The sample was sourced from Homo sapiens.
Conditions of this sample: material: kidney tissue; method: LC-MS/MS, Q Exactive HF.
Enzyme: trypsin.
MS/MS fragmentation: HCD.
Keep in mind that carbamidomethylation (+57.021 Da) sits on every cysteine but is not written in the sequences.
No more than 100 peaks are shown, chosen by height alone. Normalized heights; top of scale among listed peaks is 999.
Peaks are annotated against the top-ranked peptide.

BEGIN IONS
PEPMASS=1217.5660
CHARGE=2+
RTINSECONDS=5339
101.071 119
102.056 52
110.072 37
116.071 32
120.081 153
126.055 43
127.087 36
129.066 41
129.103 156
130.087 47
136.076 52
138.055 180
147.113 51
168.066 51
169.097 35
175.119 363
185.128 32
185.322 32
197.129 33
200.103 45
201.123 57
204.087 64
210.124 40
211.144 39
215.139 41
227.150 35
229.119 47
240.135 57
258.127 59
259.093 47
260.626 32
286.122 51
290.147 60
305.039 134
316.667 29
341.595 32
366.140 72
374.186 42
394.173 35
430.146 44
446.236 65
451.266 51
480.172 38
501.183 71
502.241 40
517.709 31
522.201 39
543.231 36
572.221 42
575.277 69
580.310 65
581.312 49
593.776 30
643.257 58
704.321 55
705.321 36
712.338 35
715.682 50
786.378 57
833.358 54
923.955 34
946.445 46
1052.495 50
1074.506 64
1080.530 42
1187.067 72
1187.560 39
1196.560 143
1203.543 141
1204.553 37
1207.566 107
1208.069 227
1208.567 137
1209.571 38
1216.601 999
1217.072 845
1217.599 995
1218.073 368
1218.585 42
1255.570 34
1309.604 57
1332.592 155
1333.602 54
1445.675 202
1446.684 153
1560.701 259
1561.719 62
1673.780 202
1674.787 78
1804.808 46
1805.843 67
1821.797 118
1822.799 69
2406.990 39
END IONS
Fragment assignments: 175.119 [y1 +R]; 446.236 [y4 +EAA]; 575.277 [y5 +E]; 704.321 [y6 +E]; 833.358 [y7 +E]; 946.445 [y8 +L]; 1074.506 [y9 +Q]; 1203.543 [y10 +E]; 1332.592 [y11 +E]; 1445.675 [y12 +L]; 1560.701 [y13 +D]; 1673.780 [y14 +L]; 1804.808 [y15 +M]; 374.186 [b3 +(+43.01)-KMA]; 502.241 [b4 +Q]; 286.122 [b2-NH3]; 101.071 [immonium Q]; 102.056 [immonium E]; 705.321 [y6 13C]; 1204.553 [y10 13C]; 1333.602 [y11 13C]; 1446.684 [y12 13C]; 1674.787 [y14 13C]
Match: (+43.01)-KMAQQMLDLEEQLEEEEAAR (prob. 0.99)
Mods: carbamylation on the N-terminus
Molecular formula: C99H164N28O39S2
Calculated monoisotopic mass: 2433.1152 Da
Explained intensity: 25%
Bonds covered: 15 of 19
Precursor neutral mass: 2433.117 Da
Order not fixed by the main ion series: K1-A3, E17-A19